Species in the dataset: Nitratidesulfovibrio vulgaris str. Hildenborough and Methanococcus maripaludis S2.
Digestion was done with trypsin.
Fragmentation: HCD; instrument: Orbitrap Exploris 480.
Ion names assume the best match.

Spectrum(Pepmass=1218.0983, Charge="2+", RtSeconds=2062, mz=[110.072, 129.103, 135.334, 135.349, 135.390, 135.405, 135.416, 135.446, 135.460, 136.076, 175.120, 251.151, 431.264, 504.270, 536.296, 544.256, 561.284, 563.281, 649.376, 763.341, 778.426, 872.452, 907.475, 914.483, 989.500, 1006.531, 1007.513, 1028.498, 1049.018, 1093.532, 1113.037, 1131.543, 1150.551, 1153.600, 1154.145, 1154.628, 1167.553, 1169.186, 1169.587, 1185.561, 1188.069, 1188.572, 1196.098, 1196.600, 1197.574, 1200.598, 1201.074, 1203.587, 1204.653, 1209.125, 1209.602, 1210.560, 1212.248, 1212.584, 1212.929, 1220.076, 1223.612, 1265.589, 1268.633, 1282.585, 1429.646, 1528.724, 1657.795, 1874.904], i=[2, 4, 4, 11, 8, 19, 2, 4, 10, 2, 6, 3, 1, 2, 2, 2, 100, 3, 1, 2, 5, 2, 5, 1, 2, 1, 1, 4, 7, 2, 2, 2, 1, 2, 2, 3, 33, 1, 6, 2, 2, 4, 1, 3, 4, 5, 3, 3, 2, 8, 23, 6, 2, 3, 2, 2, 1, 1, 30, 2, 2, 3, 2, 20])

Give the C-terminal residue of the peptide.
Arginine (R).

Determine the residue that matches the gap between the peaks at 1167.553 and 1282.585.
The observed gap, 115.032, agrees with the residue mass of aspartate (D), 115.027.

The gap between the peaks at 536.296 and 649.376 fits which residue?
Observed 113.080, residue mass 113.084, matched to leucine or isoleucine (L/I).

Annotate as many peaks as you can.
y1: 175.12
y5: 561.28
y7: 763.34
y11: 1167.55
y12: 1282.59
y13: 1429.65
y14: 1528.72
y18(2+): 1028.50
b2: 251.15
b4: 536.30
b5: 649.38
b6: 778.43
b7: 907.48
b8: 1006.53
b9: 1153.60
b10: 1268.63
b16: 1874.90
y5-NH3: 544.26
b8-NH3: 989.50
imm H: 110.07

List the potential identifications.
LHERLEEVFDSGFLSDGPMTR, 0.99

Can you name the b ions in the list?
b2, b4, b5, b6, b7, b8, b9, b10 and b16.

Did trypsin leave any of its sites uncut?
The enzyme failed to cut after R4, giving a count of 1.